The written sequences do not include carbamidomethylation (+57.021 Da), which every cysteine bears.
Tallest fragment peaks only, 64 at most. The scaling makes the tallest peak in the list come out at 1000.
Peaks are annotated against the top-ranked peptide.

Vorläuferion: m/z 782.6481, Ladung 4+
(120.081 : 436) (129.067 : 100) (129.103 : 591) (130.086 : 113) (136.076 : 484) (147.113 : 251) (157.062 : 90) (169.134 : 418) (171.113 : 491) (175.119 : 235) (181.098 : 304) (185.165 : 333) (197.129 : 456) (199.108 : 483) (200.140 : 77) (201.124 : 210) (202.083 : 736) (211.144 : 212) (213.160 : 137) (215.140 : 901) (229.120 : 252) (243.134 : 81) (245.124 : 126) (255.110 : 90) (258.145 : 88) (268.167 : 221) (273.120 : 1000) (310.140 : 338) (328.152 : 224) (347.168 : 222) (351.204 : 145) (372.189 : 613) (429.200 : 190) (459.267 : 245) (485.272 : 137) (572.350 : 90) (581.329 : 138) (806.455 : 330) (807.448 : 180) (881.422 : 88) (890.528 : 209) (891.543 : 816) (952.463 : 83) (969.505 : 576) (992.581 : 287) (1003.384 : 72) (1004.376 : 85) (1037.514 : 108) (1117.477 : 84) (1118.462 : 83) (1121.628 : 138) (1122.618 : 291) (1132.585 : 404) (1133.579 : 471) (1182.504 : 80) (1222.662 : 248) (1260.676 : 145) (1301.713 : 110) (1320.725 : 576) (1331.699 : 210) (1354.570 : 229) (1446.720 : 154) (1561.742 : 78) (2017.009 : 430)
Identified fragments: {"y1": 175.12, "y4": 459.27, "y5": 572.35, "y7": 806.46, "y8": 969.51, "y9": 1132.59, "y10": 1260.68, "y11": 1331.70, "y12": 1446.72, "y13": 1561.74, "y18": 2017.01, "y19(2+)": 1037.51, "b2": 202.08, "b3": 273.12, "b4": 372.19, "b5": 485.27, "b3-18": 255.11, "a3": 245.12, "internal-SAV": 258.15, "internal-PVA": 268.17, "Imm-F": 120.08, "Imm-Y": 136.08, "y9 13C": 1133.58}
Possible peptides:
1) NSAVIPVATNSGPSGTLDDAKYYSFIGVQR (prob. 99%)
Modified residues: none | Formula: C138H215N37O46 | Precursor error: +0.4 ppm | Intensity explained: 42% | Bond coverage: 16 of 29 | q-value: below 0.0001 | From protein: Phosphate/phosphite/phosphonate ABC transporter, periplasmic binding protein (HMPREF9195_00024, A0AA87TFY4) | Position in protein: 115-144 | Order not fixed by the main ion series: N1-S2, P6-S11, P13-L17, S24-F25, G27-Q29

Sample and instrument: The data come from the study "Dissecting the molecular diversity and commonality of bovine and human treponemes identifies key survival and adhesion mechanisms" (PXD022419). The sample: material: cell pellet. Digested with trypsin. Instrument = Q Exactive.